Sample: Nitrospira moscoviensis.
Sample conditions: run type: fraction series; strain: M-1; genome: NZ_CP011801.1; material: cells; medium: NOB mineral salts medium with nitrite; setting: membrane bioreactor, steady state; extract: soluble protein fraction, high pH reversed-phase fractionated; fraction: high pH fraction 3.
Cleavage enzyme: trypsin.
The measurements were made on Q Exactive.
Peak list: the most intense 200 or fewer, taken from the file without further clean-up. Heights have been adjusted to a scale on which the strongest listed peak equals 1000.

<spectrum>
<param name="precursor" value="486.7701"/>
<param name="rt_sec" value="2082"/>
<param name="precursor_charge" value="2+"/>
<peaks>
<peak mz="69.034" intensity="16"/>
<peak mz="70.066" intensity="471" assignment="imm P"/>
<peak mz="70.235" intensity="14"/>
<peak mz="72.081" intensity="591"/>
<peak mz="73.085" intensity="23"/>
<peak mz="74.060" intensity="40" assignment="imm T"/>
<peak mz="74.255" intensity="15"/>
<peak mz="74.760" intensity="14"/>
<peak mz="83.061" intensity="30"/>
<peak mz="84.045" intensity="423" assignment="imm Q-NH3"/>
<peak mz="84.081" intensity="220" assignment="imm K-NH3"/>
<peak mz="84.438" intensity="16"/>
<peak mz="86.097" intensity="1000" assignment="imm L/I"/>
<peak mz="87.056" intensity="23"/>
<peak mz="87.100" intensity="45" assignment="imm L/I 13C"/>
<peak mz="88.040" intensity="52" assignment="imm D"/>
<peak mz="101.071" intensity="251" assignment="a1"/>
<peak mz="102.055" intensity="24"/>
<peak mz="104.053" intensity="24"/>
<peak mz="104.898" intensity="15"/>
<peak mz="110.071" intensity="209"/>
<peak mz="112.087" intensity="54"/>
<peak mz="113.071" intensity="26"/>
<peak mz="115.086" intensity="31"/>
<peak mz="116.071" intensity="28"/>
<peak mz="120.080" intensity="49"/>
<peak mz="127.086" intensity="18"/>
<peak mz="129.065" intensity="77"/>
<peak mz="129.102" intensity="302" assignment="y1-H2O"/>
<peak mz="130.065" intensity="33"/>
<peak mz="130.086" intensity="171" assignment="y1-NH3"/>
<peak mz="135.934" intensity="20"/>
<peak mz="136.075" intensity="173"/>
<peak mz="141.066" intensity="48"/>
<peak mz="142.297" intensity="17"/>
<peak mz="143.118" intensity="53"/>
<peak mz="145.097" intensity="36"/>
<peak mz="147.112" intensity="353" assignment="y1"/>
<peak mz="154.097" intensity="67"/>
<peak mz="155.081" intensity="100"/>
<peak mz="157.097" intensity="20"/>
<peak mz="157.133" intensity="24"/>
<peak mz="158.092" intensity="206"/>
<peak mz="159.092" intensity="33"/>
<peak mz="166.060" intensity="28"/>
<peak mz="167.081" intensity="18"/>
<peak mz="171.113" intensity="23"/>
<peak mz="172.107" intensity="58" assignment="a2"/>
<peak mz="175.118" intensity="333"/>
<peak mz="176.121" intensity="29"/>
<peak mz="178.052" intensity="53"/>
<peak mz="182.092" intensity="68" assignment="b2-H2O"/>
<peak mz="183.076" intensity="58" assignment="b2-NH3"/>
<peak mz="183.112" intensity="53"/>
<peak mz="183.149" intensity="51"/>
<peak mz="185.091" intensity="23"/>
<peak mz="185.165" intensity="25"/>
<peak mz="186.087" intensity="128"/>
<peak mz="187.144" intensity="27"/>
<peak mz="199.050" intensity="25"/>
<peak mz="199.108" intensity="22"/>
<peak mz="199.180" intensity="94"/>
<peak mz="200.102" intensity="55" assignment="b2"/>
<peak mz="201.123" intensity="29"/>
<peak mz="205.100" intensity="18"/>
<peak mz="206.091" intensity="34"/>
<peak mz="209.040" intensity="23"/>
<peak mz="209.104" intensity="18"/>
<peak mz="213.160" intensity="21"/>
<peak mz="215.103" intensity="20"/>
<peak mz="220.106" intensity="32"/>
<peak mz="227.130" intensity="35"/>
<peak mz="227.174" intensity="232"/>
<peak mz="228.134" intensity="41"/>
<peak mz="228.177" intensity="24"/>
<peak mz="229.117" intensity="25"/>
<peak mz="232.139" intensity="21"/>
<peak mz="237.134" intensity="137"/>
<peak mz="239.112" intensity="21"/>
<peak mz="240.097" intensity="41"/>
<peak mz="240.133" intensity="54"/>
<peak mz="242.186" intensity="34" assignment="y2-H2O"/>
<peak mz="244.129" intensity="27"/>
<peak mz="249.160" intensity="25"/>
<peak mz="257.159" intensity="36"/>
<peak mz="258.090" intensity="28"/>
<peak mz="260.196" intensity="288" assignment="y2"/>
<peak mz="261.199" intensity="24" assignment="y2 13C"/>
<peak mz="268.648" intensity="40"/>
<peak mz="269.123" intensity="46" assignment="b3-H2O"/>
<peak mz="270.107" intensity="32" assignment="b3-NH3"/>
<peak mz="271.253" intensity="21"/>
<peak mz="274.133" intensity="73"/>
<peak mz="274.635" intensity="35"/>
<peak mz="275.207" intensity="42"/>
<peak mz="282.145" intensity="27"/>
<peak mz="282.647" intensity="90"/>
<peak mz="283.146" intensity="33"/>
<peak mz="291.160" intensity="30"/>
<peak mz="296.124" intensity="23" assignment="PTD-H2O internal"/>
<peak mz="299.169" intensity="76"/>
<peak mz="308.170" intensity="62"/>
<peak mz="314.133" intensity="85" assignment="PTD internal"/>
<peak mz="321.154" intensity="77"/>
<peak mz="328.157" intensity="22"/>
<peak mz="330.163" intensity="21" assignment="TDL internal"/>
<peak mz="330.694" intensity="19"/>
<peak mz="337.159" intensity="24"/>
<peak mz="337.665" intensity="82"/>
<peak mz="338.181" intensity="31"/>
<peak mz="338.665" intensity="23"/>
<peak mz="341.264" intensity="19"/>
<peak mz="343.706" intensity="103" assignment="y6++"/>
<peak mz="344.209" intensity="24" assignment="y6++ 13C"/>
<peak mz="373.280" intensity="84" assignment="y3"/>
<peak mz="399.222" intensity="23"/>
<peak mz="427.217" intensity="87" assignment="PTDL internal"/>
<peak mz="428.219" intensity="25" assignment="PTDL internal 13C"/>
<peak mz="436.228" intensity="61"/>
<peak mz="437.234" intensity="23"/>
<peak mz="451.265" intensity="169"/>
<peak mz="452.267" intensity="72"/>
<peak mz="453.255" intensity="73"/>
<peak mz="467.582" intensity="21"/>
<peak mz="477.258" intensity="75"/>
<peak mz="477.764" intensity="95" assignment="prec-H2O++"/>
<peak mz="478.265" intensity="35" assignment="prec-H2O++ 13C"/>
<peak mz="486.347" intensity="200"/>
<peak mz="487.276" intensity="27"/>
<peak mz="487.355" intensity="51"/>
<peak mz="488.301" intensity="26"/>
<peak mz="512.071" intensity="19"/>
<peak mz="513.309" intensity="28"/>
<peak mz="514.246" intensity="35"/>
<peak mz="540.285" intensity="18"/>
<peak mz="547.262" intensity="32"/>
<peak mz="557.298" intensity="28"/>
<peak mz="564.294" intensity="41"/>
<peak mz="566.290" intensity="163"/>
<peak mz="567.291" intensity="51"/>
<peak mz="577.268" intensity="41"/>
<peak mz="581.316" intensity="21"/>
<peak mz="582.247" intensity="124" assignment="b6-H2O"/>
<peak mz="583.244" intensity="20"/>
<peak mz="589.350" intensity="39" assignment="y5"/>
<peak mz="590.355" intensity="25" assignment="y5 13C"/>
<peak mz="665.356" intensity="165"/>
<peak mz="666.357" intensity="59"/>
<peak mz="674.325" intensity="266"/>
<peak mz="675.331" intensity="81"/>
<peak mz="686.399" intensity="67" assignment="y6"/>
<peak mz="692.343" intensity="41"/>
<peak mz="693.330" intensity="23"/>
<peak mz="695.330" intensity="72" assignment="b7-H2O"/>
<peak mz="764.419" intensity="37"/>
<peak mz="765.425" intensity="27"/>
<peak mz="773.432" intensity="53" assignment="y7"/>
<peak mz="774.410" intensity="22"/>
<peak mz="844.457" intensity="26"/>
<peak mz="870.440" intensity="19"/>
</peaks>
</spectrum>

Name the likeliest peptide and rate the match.
QASPTDLIK
Reliability: 0.99
Further peaks fit a co-eluting peptide: VHAQQQVVDLYR (3+), giving y1 175.118, b2 237.134, b3 308.170, y2 338.181, b4 436.228, y3 451.265, y4 566.290, y5 665.356, b6 692.343